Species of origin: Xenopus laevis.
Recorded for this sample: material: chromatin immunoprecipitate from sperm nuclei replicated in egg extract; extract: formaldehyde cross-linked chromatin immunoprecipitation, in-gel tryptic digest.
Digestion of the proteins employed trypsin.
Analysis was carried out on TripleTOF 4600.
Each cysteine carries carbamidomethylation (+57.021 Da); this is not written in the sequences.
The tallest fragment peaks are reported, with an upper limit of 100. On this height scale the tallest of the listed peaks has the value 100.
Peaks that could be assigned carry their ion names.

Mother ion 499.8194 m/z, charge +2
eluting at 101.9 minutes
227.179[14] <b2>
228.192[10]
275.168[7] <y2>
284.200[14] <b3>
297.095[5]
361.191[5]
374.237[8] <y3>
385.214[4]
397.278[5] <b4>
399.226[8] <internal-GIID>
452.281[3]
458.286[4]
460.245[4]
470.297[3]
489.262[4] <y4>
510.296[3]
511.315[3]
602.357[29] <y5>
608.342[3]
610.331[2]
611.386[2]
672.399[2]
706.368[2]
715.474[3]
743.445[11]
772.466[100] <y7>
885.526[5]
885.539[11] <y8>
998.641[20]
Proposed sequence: LLGIIDVQK - almost certain
Modified residues: none; Monoisotopic mass: 997.6172 Da; Precursor error: +7.1 ppm; Bond coverage: 7 of 8; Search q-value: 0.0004; Protein: Cytochrome c oxidase assembly protein COX20, mitochondrial (cox20.L, Q569S6); Neutral mass: 997.624 Da; Stretches of unproven order: Q8-K9